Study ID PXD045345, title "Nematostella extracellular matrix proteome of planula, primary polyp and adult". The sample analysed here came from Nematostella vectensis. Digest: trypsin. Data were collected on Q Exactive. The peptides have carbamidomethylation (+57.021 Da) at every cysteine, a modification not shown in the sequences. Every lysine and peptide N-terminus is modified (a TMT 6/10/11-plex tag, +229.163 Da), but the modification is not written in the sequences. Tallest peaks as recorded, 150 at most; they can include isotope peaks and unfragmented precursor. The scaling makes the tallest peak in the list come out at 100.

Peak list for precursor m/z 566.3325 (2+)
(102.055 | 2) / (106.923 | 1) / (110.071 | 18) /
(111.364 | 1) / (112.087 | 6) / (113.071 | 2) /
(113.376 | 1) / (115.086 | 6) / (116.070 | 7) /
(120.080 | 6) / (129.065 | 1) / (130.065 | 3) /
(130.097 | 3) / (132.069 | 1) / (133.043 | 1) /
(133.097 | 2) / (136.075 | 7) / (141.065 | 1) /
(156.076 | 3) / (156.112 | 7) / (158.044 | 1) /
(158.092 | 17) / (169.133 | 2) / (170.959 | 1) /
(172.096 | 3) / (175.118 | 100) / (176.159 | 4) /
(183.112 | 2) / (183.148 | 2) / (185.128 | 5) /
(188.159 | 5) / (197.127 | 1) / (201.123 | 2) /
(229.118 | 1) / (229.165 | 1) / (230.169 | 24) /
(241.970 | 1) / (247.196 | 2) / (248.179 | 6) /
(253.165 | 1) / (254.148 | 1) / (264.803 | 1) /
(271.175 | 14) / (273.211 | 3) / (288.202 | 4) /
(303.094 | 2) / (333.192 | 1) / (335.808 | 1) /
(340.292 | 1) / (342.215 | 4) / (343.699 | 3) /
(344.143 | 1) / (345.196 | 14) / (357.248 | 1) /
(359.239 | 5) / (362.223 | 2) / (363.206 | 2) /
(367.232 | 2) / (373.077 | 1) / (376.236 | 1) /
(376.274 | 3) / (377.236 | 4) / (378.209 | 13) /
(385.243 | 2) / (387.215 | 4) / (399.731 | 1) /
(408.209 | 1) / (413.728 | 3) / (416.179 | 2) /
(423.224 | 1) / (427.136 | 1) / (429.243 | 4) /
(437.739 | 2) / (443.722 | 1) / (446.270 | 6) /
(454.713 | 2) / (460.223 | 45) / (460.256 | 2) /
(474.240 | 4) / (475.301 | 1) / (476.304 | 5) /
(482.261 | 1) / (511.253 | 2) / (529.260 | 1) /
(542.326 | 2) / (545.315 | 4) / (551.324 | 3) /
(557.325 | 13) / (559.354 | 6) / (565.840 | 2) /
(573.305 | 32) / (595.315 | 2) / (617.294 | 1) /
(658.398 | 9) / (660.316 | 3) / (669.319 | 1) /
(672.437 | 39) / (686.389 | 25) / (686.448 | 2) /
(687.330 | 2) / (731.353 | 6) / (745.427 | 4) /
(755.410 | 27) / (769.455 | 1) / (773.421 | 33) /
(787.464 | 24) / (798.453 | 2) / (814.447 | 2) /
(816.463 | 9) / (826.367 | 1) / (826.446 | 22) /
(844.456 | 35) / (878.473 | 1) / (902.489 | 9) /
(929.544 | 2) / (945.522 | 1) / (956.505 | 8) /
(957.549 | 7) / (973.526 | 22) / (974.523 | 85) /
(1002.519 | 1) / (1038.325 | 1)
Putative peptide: DDLISALR
Reliability: 90%
Alternative assignments: DDLLSAIR (prob. 5%)
These differ only by I and L, which have the same mass.
Modified residues: only the fixed ones; Chemical formula: C46[13C]4H87N12[15N]O16; Error: +0.5 ppm; Explained intensity: 62%; Bond coverage: 7 of 7; Neutral mass: 1130.650 Da
Ions assigned for the leading candidate: 112.087 -> imm R-NH3 | 158.092 -> y1-NH3 | 175.118 -> y1 | 183.112 -> int IS-H2O | 185.128 -> int AL | 201.123 -> int IS | 229.118 -> int DL | 230.169 -> whole tag | 271.175 -> y2-NH3 | 288.202 -> y2 | 342.215 -> y3-NH3 | 345.196 -> b1 | 359.239 -> y3 | 385.243 -> int LISA | 429.243 -> y4-NH3 | 446.270 -> y4 | 460.223 -> b2 | 542.326 -> y5-NH3 | 545.315 -> a3 | 557.325 -> prec-H2O 2+ | 559.354 -> y5 | 573.305 -> b3 | 658.398 -> a4 | 672.437 -> y6 | 686.389 -> b4 | 745.427 -> a5 | 755.410 -> b5-H2O | 769.455 -> y7-H2O | 773.421 -> b5 | 787.464 -> y7 | 816.463 -> a6 | 826.446 -> b6-H2O | 844.456 -> b6 | 929.544 -> a7 | 957.549 -> b7